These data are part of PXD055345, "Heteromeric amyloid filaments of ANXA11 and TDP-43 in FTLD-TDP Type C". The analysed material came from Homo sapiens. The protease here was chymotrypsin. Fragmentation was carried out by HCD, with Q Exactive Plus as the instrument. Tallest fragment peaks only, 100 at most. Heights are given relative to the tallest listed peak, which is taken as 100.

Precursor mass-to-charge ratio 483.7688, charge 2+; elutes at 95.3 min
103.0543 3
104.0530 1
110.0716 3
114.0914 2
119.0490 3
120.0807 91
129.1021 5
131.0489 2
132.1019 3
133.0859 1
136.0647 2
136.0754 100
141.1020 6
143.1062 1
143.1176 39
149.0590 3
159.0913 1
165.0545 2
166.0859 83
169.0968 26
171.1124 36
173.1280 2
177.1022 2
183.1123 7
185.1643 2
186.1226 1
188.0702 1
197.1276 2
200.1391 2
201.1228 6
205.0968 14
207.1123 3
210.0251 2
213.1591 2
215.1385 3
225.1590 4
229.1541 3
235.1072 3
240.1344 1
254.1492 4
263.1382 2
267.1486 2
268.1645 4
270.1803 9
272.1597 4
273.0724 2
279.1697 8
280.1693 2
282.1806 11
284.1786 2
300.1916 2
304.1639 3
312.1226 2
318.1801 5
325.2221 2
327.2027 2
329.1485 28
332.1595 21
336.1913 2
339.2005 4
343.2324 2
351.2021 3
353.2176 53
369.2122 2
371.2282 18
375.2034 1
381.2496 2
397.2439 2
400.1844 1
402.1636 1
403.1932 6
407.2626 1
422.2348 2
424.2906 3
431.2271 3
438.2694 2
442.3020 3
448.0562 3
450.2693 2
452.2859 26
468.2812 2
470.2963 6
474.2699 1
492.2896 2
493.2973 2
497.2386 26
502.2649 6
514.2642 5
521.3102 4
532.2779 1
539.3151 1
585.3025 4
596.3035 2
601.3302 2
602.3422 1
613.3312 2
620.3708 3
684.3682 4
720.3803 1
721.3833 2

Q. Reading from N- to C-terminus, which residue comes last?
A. The residue is phenylalanine (F).

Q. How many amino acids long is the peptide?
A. The peptide is 9 residues long.

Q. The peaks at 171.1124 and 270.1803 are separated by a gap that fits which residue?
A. Here the gap is 99.0679, a match for valine (V) with its residue mass of 99.0684.

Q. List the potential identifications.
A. AVVTVPAYF
Match probability: 0.99
Competing matches: none in contention

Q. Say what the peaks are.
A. 120.0807 (Imm-F), 136.0754 (Imm-Y), 141.1020 (internal PA-CO), 143.1176 (a(2)), 166.0859 (y(1)), 169.0968 (internal PA), 171.1124 (b(2)), 173.1280 (internal VT-CO), 183.1123 (internal VT-H2O), 197.1276 (internal VP), 201.1228 (internal VT), 207.1123 (internal AY-CO), 235.1072 (internal AY), 268.1645 (internal VPA), 270.1803 (b(3)), 282.1806 (internal VVT-H2O), 300.1916 (internal VVT), 329.1485 (y(2)), 332.1595 (internal PAY), 343.2324 (a(4)), 353.2176 (b(4)-H2O), 369.2122 (internal TVPA), 371.2282 (b(4)), 397.2439 (internal VTVP), 400.1844 (y(3)), 431.2271 (internal VPAY), 442.3020 (a(5)), 452.2859 (b(5)-H2O), 470.2963 (b(5)), 497.2386 (y(4)), 596.3035 (y(5)), 620.3708 (b(7)-H2O)

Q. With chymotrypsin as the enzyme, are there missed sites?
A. The missed-cleavage count is 1, with no cut after Y8.